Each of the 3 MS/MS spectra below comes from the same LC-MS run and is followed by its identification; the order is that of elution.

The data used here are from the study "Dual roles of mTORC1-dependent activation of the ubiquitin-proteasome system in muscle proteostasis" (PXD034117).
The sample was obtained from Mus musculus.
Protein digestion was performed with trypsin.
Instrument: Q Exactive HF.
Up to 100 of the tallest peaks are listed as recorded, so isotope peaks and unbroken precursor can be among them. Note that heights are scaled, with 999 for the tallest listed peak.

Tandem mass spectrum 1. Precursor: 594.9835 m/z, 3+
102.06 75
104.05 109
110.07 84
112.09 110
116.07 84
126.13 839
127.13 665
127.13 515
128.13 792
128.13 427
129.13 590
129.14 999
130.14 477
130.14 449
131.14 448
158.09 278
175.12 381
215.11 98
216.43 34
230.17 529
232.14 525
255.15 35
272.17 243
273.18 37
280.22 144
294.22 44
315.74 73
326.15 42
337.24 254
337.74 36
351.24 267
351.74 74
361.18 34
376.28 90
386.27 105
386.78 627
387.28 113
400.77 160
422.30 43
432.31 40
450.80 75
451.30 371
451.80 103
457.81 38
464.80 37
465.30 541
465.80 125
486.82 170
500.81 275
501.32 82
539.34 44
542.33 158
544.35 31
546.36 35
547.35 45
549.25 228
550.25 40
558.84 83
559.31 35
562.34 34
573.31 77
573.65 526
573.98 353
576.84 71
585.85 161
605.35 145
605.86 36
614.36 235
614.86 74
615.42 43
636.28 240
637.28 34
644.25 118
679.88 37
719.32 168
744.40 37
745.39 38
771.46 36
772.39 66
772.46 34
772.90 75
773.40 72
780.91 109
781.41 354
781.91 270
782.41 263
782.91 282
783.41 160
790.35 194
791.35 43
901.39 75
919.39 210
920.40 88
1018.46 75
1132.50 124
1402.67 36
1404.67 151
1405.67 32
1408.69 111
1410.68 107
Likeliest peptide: [TMT6plex]-K[TMT6plex]NVEAM[Oxidation]SGMEGR
Posterior probability: 99%
Modifications: a TMT 6/10/11-plex tag on the N-terminus, a TMT 6/10/11-plex tag on K1 and oxidation on M6
Formula: C67[13C]8H129N19[15N]2O24S2
Protein match: Troponin I, slow skeletal muscle (Tnni1, Q9WUZ5)
Order taken from the database: G8-M9
Fragment matches:
m/z 102.06: imm E
m/z 104.05: imm M
m/z 112.09: imm R-NH3
m/z 126.13: reporter ion
m/z 127.13: reporter ion
m/z 127.13: reporter ion
m/z 128.13: reporter ion
m/z 128.13: reporter ion
m/z 129.13: reporter ion
m/z 129.14: reporter ion
m/z 130.14: reporter ion
m/z 130.14: reporter ion
m/z 131.14: reporter ion
m/z 158.09: y1-NH3
m/z 175.12: y1
m/z 215.11: y2-NH3
m/z 230.17: intact tag
m/z 232.14: y2
m/z 294.22: b1^2
m/z 351.24: b2^2
m/z 351.74: b2^2+i
m/z 361.18: y3
m/z 400.77: b3^2
m/z 465.30: b4^2
m/z 465.80: b4^2+i
m/z 500.81: b5^2
m/z 501.32: b5^2+i
m/z 549.25: y5
m/z 550.25: y5+i
m/z 573.65: p-CH4SO^3
m/z 573.98: p-CH4SO^3+i
m/z 636.28: y6
m/z 637.28: y6+i
m/z 719.32: y7-CH4SO
m/z 790.35: y8-CH4SO
m/z 791.35: y8-CH4SO+i
m/z 919.39: y9-CH4SO
m/z 920.40: y9-CH4SO+i
m/z 1018.46: y10-CH4SO
m/z 1132.50: y11-CH4SO

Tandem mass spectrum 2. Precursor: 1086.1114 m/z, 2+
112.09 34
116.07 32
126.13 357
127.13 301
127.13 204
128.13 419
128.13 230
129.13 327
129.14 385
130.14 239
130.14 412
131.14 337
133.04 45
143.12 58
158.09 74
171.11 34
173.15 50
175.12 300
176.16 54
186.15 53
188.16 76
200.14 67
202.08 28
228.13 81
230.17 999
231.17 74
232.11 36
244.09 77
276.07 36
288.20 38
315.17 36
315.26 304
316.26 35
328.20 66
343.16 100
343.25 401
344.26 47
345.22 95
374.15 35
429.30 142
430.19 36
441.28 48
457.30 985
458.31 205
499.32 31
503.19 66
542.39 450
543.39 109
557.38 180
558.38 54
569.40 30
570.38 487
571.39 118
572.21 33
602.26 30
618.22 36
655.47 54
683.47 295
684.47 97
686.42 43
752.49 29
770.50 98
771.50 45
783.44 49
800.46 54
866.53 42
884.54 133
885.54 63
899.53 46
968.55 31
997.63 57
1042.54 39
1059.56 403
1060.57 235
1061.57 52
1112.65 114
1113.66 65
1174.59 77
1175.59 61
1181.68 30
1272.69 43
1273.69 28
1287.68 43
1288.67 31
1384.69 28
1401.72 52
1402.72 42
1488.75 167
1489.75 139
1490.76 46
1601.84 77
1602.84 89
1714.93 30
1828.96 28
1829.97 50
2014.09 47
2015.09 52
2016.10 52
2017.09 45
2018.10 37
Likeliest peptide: [TMT6plex]-LNIISNLDC[Carbamidomethyl]VNEVIGIR
Posterior probability: 99%
Modifications: a TMT 6/10/11-plex tag on the N-terminus and carbamidomethylation on C9
Formula: C91[13C]4H164N25[15N]O29S
Order taken from the database: V13-I14
Fragment matches:
m/z 112.09: imm R-NH3
m/z 126.13: reporter ion
m/z 127.13: reporter ion
m/z 127.13: reporter ion
m/z 128.13: reporter ion
m/z 128.13: reporter ion
m/z 129.13: reporter ion
m/z 129.14: reporter ion
m/z 130.14: reporter ion
m/z 130.14: reporter ion
m/z 131.14: reporter ion
m/z 133.04: imm C(cam)
m/z 143.12: int IG-CO
m/z 158.09: y1-NH3
m/z 171.11: int IG
m/z 175.12: y1
m/z 200.14: int NI-CO
m/z 202.08: int SN
m/z 228.13: int NI
m/z 230.17: intact tag
m/z 231.17: intact tag+i
m/z 244.09: int NE
m/z 276.07: int DC[Carbamidomethyl]
m/z 288.20: y2
m/z 315.17: int ISN
m/z 315.26: a1
m/z 316.26: a1+i
m/z 328.20: y3-NH3
m/z 343.16: int NLD
m/z 343.25: b1
m/z 344.26: b1+i
m/z 345.22: y3
m/z 374.15: int C[Carbamidomethyl]VN
m/z 429.30: a2
m/z 430.19: int SNLD
m/z 441.28: y4-NH3
m/z 457.30: b2
m/z 503.19: int NLDC[Carbamidomethyl]
m/z 542.39: a3
m/z 543.39: a3+i
m/z 557.38: y5
m/z 558.38: y5+i
m/z 570.38: b3
m/z 571.39: b3+i
m/z 655.47: a4
m/z 683.47: b4
m/z 684.47: b4+i
m/z 686.42: y6
m/z 752.49: b5-H2O
m/z 770.50: b5
m/z 771.50: b5+i
m/z 783.44: y7-NH3
m/z 800.46: y7
m/z 866.53: b6-H2O
m/z 884.54: b6
m/z 885.54: b6+i
m/z 899.53: y8
m/z 997.63: b7
m/z 1042.54: y9-NH3
m/z 1059.56: y9
m/z 1060.57: y9+i
m/z 1061.57: y9+2i
m/z 1112.65: b8
m/z 1113.66: b8+i
m/z 1174.59: y10
m/z 1175.59: y10+i
m/z 1272.69: b9
m/z 1273.69: b9+i
m/z 1287.68: y11
m/z 1288.67: y11+i
m/z 1384.69: y12-NH3
m/z 1401.72: y12
m/z 1402.72: y12+i
m/z 1488.75: y13
m/z 1489.75: y13+i
m/z 1490.76: y13+2i
m/z 1601.84: y14
m/z 1602.84: y14+i
m/z 1714.93: y15
m/z 1828.96: y16
m/z 1829.97: y16+i

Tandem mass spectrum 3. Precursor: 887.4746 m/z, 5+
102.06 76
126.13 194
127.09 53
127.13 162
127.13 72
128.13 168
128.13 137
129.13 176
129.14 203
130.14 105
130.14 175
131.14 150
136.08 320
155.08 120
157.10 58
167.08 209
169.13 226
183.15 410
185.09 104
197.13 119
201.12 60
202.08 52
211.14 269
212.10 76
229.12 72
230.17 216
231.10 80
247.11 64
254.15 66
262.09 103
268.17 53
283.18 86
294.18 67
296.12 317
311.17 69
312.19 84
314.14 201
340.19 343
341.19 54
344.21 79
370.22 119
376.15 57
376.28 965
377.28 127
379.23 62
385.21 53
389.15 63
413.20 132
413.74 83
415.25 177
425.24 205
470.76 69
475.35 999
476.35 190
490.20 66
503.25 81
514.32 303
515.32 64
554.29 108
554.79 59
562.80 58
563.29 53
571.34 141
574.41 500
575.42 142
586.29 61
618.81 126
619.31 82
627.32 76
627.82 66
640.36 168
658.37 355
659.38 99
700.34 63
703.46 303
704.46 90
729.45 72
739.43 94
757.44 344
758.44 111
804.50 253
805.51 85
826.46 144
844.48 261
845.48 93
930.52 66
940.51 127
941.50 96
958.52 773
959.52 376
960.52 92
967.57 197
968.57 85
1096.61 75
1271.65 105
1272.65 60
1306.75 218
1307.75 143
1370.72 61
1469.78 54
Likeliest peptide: [TMT6plex]-NAVGSVSNPSEVVGPITC[Carbamidomethyl]IDSYGGPVIDLPLEYTEVVK[TMT6plex]
Posterior probability: 99%
Modifications: a TMT 6/10/11-plex tag on the N-terminus, carbamidomethylation on C18 and a TMT 6/10/11-plex tag on K38
Formula: C192[13C]8H320N44[15N]2O64S
Protein match: Titin (Ttn, A2ASS6)
Order taken from the database: P9-E11, G14-L29, P30-L31
Fragment matches:
m/z 102.06: imm E
m/z 126.13: reporter ion
m/z 127.09: int GP-CO
m/z 127.13: reporter ion
m/z 127.13: reporter ion
m/z 128.13: reporter ion
m/z 128.13: reporter ion
m/z 129.13: reporter ion
m/z 129.14: reporter ion
m/z 130.14: reporter ion
m/z 130.14: reporter ion
m/z 131.14: reporter ion
m/z 136.08: imm Y
m/z 155.08: int GP
m/z 157.10: int VG
m/z 167.08: int PS-H2O
m/z 169.13: int PV-CO
m/z 183.15: int PI-CO
m/z 185.09: int PS
m/z 197.13: int PV
m/z 201.12: int EV-CO
m/z 202.08: int SN
m/z 211.14: int PI
m/z 212.10: int NP
m/z 229.12: int EV
m/z 230.17: intact tag
m/z 231.10: int TE
m/z 254.15: int VGP
m/z 262.09: int TC[Carbamidomethyl]
m/z 268.17: int GPI
m/z 294.18: int PIT-H2O
m/z 296.12: int PSE-H2O
m/z 311.17: int GGPV
m/z 312.19: int PIT
m/z 314.14: int PSE
m/z 340.19: int PLE
m/z 341.19: int PLE+i
m/z 344.21: b1
m/z 376.28: y1
m/z 377.28: y1+i
m/z 385.21: int EVVG
m/z 389.15: int C[Carbamidomethyl]ID
m/z 413.20: int PSEV
m/z 415.25: b2
m/z 425.24: int PVID
m/z 475.35: y2
m/z 476.35: y2+i
m/z 490.20: int TC[Carbamidomethyl]ID
m/z 503.25: int PLEY
m/z 514.32: b3
m/z 515.32: b3+i
m/z 571.34: b4
m/z 574.41: y3
m/z 575.42: y3+i
m/z 640.36: b5-H2O
m/z 658.37: b5
m/z 659.38: b5+i
m/z 700.34: int PITC[Carbamidomethyl]ID
m/z 703.46: y4
m/z 704.46: y4+i
m/z 729.45: a6
m/z 739.43: b6-H2O
m/z 757.44: b6
m/z 758.44: b6+i
m/z 804.50: y5
m/z 805.51: y5+i
m/z 826.46: b7-H2O
m/z 844.48: b7
m/z 845.48: b7+i
m/z 930.52: a8
m/z 940.51: b8-H2O
m/z 958.52: b8
m/z 959.52: b8+i
m/z 960.52: b8+2i
m/z 967.57: y6
m/z 968.57: y6+i
m/z 1096.61: y7
m/z 1271.65: b11
m/z 1272.65: b11+i
m/z 1306.75: y9
m/z 1307.75: y9+i
m/z 1370.72: b12
m/z 1469.78: b13